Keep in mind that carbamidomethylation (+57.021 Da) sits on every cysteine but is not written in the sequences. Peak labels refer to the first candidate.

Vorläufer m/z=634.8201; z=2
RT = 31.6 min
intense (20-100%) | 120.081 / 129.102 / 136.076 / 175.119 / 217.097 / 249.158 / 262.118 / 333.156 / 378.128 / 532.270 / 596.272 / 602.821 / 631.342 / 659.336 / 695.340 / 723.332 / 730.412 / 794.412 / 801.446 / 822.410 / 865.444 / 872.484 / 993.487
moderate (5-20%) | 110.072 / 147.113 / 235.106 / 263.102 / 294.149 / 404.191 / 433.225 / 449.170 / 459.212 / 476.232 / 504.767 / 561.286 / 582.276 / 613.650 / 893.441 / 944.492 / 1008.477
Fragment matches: 175.12 (y1), 459.21 (y3), 596.27 (y4), 695.34 (y5), 794.41 (y6), 865.44 (y7), 433.23 (y7(2+)), 561.29 (y10(2+)), 262.12 (b2), 333.16 (b3), 404.19 (b4), 532.27 (y4-CH4SO), 631.34 (y5-CH4SO), 730.41 (y6-CH4SO), 801.45 (y7-CH4SO), 872.48 (y8-CH4SO), 602.82 (precursor-CH4SO(2+)), 110.07 (imm(H)), 120.08 (imm(F))
Peptide matches:
  FNAAAVVHHM[Oxidation]R [99%]
Theoretical neutral mass: 1267.6244 Da | Explained intensity: 60% | Bond coverage: 9 of 10

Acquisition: Organism: Homo sapiens. Fragmentation: HCD.